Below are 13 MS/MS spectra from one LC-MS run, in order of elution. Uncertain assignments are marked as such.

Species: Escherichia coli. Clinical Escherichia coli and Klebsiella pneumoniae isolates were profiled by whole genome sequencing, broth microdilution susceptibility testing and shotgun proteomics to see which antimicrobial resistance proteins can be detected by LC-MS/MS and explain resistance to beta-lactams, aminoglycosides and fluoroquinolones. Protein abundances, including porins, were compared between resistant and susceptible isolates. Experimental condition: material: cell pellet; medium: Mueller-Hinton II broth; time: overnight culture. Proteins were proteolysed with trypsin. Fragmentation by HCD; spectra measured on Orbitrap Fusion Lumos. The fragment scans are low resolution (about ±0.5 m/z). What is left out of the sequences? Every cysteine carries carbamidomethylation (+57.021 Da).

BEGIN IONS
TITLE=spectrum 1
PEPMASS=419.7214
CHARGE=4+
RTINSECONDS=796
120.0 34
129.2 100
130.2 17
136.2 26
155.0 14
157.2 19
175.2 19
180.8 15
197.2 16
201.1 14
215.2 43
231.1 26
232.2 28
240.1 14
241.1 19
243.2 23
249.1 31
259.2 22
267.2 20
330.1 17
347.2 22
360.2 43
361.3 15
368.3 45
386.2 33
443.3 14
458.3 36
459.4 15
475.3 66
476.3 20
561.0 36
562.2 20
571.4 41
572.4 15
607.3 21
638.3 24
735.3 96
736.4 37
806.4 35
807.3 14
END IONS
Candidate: IEEALGEKAPYN[Deamidated]GRK
Certainty: fairly high
Peak assignments:
136.2  imm Y
180.8  y(3)++
215.2  a(2)
243.2  b(2)
360.2  y(3)
361.3  y(3) isotope
443.3  b(4)
458.3  y(4)-NH3
459.4  y(4)-NH3 isotope
475.3  y(4)
476.3  y(4) isotope
561.0  y(10)++
638.3  y(5)
735.3  y(6)
736.4  y(6) isotope
806.4  y(7)
807.3  y(7) isotope

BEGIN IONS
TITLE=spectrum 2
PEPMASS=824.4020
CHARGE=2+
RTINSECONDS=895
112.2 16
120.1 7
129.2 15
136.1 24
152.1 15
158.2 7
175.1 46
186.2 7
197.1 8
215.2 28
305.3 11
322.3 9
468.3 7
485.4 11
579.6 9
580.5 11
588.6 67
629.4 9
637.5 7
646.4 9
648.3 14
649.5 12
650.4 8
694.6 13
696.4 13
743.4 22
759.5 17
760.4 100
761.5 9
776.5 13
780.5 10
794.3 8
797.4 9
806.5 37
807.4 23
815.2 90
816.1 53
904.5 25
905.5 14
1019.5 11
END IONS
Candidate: EINDRDKQYYFR as its M+1 isotope
Certainty: high
Peak assignments:
120.1  imm F
136.1  imm Y
158.2  y(1)-NH3
175.1  y(1)
215.2  a(2)
305.3  y(2)-NH3
322.3  y(2)
468.3  y(3)-NH3
485.4  y(3)
588.6  y(8)++
648.3  y(4)
743.4  b(6)
759.5  y(11)++ or y(5)-NH3
776.5  y(5)
815.2  parent-H2O++
904.5  y(6)
905.5  y(6) isotope
1019.5  y(7)

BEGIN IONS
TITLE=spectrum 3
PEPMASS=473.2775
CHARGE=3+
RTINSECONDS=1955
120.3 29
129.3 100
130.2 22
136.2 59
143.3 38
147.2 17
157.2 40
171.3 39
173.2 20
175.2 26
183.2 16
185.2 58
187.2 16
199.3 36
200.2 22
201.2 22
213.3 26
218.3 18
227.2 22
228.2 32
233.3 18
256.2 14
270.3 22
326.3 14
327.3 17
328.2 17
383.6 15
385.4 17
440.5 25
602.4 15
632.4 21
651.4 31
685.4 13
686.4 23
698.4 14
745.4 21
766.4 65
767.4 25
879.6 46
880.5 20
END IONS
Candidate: GVAVVIIN[Deamidated]SNFKR
Certainty: fairly high
Peak assignments:
129.3  a(2)
157.2  b(2)
175.2  y(1)
228.2  b(3)
256.2  y(6)+++
270.3  b(6)++
327.3  b(4)
440.5  y(7)++
651.4  y(5)
766.4  y(6)
767.4  y(6) isotope
879.6  y(7)
880.5  y(7) isotope

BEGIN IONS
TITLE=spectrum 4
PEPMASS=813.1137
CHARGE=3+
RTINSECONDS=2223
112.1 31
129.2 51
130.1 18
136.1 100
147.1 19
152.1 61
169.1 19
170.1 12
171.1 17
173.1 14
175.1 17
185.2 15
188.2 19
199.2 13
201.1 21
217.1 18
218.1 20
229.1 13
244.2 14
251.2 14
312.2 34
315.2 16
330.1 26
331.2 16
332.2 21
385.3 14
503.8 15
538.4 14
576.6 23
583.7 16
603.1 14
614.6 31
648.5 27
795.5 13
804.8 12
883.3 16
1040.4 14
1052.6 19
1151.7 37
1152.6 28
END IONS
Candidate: unassigned

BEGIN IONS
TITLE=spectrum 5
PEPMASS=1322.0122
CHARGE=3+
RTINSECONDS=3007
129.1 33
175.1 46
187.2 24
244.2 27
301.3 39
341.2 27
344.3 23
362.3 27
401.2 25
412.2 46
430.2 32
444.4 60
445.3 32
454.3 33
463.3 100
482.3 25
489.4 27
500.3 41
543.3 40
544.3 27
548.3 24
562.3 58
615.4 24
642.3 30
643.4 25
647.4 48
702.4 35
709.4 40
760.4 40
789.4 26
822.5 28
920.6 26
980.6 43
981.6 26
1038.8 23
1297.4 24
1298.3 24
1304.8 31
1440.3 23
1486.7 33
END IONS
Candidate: not identified

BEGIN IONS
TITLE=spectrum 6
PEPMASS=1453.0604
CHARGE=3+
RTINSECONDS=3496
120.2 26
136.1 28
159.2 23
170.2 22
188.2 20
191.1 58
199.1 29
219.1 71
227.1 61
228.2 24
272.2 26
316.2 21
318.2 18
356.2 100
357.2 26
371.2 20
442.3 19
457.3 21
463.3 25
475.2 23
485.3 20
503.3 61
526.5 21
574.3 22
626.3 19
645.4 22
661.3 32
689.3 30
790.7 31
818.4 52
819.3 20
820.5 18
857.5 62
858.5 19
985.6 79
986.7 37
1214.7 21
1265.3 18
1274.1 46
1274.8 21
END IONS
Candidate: AFVPEEFWEVDASTTTPSGEALALQVTHQNDKPFRPVNK as its M+1 isotope
Certainty: low
Peak assignments:
120.2  imm F
159.2  imm W
191.1  a(2)
219.1  b(2)
318.2  b(3)
457.3  y(4)
645.4  a(6)
857.5  y(7)
858.5  y(7) isotope
985.6  y(8)
986.7  y(8) isotope
1214.7  y(10)
1274.1  y(23)++

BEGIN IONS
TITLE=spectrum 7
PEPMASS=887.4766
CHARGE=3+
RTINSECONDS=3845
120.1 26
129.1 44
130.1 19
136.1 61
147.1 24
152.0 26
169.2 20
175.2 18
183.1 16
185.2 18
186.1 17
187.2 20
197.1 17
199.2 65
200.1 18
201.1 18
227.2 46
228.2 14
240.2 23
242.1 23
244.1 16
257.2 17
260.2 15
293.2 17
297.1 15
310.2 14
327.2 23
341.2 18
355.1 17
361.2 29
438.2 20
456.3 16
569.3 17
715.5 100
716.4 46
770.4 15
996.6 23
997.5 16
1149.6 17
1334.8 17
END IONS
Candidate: LLYEMVDREIANAQQGLPSGITLK as its M+1 isotope
Certainty: medium
Peak assignments:
129.1  y(1)-H2O
136.1  imm Y
147.1  y(1)
199.2  a(2)
227.2  b(2)
242.1  y(2)-H2O
260.2  y(2)
361.2  y(3)
456.3  y(4)-H2O
715.5  y(7)
716.4  y(7) isotope
996.6  y(10)-NH3 or y(19)-H2O++
1149.6  b(9)

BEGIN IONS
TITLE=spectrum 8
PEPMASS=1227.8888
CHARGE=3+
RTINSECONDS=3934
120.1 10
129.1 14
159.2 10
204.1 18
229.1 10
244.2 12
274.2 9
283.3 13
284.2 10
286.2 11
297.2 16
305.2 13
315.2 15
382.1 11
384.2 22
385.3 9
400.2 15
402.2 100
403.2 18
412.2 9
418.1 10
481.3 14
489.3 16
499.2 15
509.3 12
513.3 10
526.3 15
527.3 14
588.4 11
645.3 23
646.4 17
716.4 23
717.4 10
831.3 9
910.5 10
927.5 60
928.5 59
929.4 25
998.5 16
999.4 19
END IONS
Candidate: SSEGGVFNNAAQVWNHTFYWNCLAPN[Deamidated]AGGEPTGK
Certainty: low
Also possible: SSEGGVFNNAAQVWNHTFYWN[Deamidated]CLAPNAGGEPTGK, very low; SSEGGVFNN[Deamidated]AAQVWNHTFYWNCLAPNAGGEPTGK, very low; SSEGGVFNNAAQVWN[Deamidated]HTFYWNCLAPNAGGEPTGK, very low
The peaks do not settle the modification site.
Peak assignments for the first candidate:
120.1  imm F
129.1  y(1)-H2O
159.2  imm W
204.1  y(2)
305.2  y(3)
384.2  y(4)-H2O
400.2  b(5)-H2O
402.2  y(4)
403.2  y(4) isotope
418.1  b(5)
489.3  a(6)
499.2  b(6)-H2O
513.3  y(5)-H2O
588.4  y(6)
645.3  y(7)
716.4  y(8)
717.4  y(8) isotope
831.3  y(9)
910.5  y(10)-H2O
928.5  y(10)
929.4  y(10) isotope
999.4  y(11)

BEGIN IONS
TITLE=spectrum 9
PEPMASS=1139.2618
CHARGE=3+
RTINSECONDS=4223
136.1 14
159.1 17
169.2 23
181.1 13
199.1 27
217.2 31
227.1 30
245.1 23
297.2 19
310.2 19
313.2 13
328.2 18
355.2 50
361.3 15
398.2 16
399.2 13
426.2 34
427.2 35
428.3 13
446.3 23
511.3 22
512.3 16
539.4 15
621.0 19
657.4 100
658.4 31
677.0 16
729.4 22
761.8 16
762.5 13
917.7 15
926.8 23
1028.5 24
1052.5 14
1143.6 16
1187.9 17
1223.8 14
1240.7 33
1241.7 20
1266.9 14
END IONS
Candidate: IMTPEQALSAGVDYMVIGRPVTQSVDPAQTLK
Certainty: low
Peak assignments:
136.1  imm Y
181.1  y(3)++
217.2  a(2)
227.1  b(2)-H2O
245.1  b(2)
328.2  b(3)-H2O
361.3  y(3)
657.4  y(6)
658.4  y(6) isotope
1187.9  y(22)++ or y(11)
1266.9  y(24)++

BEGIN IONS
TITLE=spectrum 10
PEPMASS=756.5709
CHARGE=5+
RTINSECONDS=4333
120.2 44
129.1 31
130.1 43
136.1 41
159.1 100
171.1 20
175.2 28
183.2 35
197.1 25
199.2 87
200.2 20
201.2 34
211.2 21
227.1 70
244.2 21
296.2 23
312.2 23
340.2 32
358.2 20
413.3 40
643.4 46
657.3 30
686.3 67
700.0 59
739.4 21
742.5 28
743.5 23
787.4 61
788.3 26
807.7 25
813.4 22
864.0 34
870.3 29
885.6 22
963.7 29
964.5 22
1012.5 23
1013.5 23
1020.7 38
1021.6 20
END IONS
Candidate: LPELMSLLRDDDILILTADHGCDPTWTGTDHTR as its M+1 isotope
Certainty: low
Peak assignments:
159.1  imm W
175.2  y(1)
183.2  a(2)
211.2  b(2)
312.2  a(3)
340.2  b(3)
413.3  y(3)
686.3  y(6)
700.0  b(12)++
787.4  y(7)
788.3  y(7) isotope

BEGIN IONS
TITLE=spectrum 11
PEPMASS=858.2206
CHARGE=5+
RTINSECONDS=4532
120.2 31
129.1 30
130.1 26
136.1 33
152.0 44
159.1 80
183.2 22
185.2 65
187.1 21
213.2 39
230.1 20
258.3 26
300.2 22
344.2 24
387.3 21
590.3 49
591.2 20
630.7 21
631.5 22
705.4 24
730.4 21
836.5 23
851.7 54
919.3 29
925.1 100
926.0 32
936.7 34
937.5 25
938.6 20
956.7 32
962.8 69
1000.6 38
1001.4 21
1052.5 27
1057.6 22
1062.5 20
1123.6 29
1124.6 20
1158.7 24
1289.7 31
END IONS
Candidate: FGPLIQEMDAWLLSEGTHLRPYETLGAHADTMDGVTGTR as its M+1 isotope
Certainty: low
Peak assignments:
120.2  imm F
136.1  imm Y
159.1  imm W
187.1  b(2)-H2O
258.3  y(2)-H2O
387.3  a(4)
590.3  y(6)
591.2  y(6) isotope
705.4  y(7)
836.5  y(8)
925.1  y(26)+++
937.5  y(9)
962.8  y(27)+++
1000.6  y(28)+++
1052.5  y(10)
1062.5  y(29)+++
1123.6  y(11)
1124.6  y(11) isotope

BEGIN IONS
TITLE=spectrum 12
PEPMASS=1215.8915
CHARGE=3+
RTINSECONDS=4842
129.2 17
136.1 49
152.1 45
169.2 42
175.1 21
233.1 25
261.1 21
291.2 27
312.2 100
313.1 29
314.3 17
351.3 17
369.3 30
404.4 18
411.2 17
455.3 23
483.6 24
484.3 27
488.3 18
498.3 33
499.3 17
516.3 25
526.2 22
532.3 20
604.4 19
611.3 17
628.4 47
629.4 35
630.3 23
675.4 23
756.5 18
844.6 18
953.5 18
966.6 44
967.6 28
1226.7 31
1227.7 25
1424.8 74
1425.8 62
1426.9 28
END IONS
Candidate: AMLEAMM[Oxidation]AAPVGDDVYGDDPTVNALQDYAAELSGK as its M+1 isotope
Certainty: low
Also possible: AMLEAM[Oxidation]MAAPVGDDVYGDDPTVNALQDYAAELSGK as its M+1 isotope, very low
The peaks do not settle the modification site.
Peak assignments for the first candidate:
129.2  y(1)-H2O
136.1  imm Y
175.1  a(2)
291.2  y(3)
404.4  y(4)
488.3  a(5)
498.3  b(5)-H2O
516.3  b(5)
604.4  y(6)
675.4  y(7)
953.5  y(9)

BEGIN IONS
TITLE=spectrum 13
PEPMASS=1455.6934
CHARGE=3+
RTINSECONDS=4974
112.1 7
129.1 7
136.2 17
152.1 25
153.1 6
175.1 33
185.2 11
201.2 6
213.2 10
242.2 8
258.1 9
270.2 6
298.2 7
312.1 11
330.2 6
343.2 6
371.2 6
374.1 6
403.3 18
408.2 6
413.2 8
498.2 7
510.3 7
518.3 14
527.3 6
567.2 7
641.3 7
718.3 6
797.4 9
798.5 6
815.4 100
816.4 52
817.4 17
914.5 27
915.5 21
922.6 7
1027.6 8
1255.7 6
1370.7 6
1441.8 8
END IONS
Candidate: IVEDMASGLSHYLADQGFDSLQEM[Oxidation]VGLAN[Deamidated]NNIVPAEDLDR as its M+1 isotope
Certainty: very low
Also possible: IVEDMASGLSHYLADQGFDSLQEM[Oxidation]VGLANNNIVPAEDLDR as its M+2 isotope, very low; IVEDM[Oxidation]ASGLSHYLADQGFDSLQEMVGLANNNIVPAEDLDR as its M+2 isotope, very low; IVEDMASGLSHYLADQGFDSLQEM[Oxidation]VGLANNN[Deamidated]IVPAEDLDR as its M+1 isotope, very low
Peak assignments for the first candidate:
136.2  imm Y
175.1  y(1)
185.2  a(2)
213.2  b(2)
330.2  b(6)++
403.3  y(3)
408.2  y(7)++
518.3  y(4)
641.3  b(6)-H2O
718.3  y(6)
797.4  y(7)-H2O
815.4  y(7)
816.4  y(7) isotope
914.5  y(8)
1027.6  y(9)
1255.7  y(11)
1370.7  y(12)
1441.8  y(13)